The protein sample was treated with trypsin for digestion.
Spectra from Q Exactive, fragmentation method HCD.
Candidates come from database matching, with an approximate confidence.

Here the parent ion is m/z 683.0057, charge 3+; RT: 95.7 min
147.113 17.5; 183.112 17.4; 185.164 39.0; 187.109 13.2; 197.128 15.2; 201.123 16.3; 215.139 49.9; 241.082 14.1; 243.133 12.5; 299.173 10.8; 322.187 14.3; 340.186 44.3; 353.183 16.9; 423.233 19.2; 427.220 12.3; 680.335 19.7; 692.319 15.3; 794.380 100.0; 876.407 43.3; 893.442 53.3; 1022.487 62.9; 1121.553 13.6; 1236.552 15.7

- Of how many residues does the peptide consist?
  The peptide has 17 residues.

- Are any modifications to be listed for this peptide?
  No, nothing to report.

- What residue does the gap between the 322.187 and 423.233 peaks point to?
  Subtraction gives 101.046, which matches the residue mass of threonine (T) (101.048).

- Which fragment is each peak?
  322.187	y2 +FR
423.233	y3 +T
680.335	y5 +QE
794.380	y6 +N
893.442	y7 +V
1022.487	y8 +E
1121.553	y9 +V
243.133	b2 +EI
876.407	y7-NH3
353.183	b3-H2O
215.139	a2
187.109	int. SV
340.186	int. EPL
427.220	int. PLES

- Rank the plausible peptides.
  EIQEPLESVEVNQETFR, high, 99%

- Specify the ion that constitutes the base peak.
  Peak m/z 794.380 -> y6: the last 6 residues (NQETFR), charge 1+.